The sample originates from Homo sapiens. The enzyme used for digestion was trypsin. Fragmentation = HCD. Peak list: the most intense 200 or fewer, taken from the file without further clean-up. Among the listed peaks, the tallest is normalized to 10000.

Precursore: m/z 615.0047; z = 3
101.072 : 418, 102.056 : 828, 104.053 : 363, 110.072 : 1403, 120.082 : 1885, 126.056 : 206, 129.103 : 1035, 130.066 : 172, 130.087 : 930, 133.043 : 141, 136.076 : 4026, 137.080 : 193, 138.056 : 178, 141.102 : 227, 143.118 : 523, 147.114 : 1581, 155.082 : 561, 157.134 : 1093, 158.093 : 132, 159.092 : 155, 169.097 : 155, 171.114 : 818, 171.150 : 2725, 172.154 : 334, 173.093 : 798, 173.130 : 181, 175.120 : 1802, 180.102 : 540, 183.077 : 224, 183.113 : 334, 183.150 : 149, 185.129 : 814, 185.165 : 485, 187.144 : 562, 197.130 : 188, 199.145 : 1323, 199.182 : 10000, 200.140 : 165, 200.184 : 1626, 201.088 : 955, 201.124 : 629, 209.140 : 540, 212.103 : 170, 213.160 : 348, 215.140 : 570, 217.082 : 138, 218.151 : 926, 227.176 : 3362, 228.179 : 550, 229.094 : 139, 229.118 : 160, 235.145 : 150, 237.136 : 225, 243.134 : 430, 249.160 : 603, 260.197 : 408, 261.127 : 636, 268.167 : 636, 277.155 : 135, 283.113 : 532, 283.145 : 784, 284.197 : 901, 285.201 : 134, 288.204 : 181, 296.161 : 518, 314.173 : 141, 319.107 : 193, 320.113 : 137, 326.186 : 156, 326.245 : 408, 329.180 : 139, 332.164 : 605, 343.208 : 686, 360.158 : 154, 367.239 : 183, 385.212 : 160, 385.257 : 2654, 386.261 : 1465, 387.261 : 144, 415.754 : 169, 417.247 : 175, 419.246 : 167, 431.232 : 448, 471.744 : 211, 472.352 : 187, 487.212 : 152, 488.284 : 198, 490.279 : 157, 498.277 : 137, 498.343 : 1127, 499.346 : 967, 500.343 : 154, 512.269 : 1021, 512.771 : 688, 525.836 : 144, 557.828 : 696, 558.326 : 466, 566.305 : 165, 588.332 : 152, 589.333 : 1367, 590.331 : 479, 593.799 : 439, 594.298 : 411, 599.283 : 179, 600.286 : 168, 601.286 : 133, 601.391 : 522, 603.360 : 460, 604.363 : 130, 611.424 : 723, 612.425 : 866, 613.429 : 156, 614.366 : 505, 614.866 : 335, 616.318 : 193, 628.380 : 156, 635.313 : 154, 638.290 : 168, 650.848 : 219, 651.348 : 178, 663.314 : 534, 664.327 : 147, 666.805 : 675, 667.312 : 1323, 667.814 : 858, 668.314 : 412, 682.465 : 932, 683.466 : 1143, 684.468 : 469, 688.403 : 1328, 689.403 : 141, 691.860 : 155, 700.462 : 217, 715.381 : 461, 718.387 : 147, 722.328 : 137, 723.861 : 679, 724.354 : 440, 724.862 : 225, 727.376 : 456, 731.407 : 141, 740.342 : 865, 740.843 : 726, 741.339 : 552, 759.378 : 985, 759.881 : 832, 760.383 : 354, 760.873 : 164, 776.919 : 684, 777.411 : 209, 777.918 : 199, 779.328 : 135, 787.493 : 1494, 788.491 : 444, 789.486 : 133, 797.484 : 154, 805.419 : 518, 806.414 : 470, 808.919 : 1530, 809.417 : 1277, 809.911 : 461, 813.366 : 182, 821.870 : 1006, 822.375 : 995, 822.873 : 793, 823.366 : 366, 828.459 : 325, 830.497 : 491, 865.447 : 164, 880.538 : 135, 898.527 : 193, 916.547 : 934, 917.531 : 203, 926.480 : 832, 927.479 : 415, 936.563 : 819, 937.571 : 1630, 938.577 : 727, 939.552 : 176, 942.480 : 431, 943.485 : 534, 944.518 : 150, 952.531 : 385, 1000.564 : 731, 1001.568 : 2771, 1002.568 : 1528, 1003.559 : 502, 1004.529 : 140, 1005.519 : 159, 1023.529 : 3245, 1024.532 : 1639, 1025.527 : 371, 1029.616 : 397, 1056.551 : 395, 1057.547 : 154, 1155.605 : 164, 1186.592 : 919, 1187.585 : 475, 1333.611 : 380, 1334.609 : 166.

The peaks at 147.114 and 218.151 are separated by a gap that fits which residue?
That is a gap of 71.037, so it matches alanine (A) (residue mass 71.037).

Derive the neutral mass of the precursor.
That works out to 1841.992 Da: (m/z − 1.00728) × 3.

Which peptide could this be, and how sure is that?
LIVALM[+15.9949]YPPYRYEAK
Estimated probability: 0.99

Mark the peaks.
[(199.182, "a2"), (136.076, "imm. Y"), (227.176, "b2"), (1023.529, "y8"), (1024.532, "y8 isotope"), (200.184, "a2 isotope"), (147.114, "y1"), (808.919, "y13^2"), (667.312, "y10^2"), (809.417, "y13^2 isotope"), (129.103, "y1-18"), (512.269, "y8^2"), (759.378, "y12^2"), (130.087, "y1-17"), (218.151, "y2"), (1186.592, "y9"), (284.197, "internal IVA"), (667.814, "y10^2 isotope"), (759.881, "y12^2 isotope"), (926.480, "y7"), (102.056, "imm. E"), (512.771, "y8^2 isotope"), (776.919, "y13-64^2"), (723.861, "y11^2"), (201.124, "y2-17"), (332.164, "internal ALM[+15.9949]"), (228.179, "b2 isotope"), (1187.585, "y9 isotope"), (809.911, "y13^2 2nd isotope"), (727.376, "y12-64^2"), (431.232, "internal VALM[+15.9949]"), (593.799, "y9^2"), (927.479, "y7 isotope"), (668.314, "y10^2 2nd isotope"), (594.298, "y9^2 isotope"), (326.245, "b3"), (1333.611, "y10"), (1025.527, "y8 2nd isotope"), (104.053, "imm. M"), (760.383, "y12^2 2nd isotope"), (917.531, "b8"), (137.080, "imm. Y isotope"), (1334.609, "y10 isotope"), (200.140, "y2-18"), (865.447, "y14^2"), (1005.519, "y8-18"), (691.860, "y11-64^2"), (329.180, "y3-18"), (285.201, "internal IVA isotope")]

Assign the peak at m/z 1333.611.
The peak at m/z 1333.611 is assigned to y10, which represents the last 10 residues (MYPPYRYEAK), charge 1+.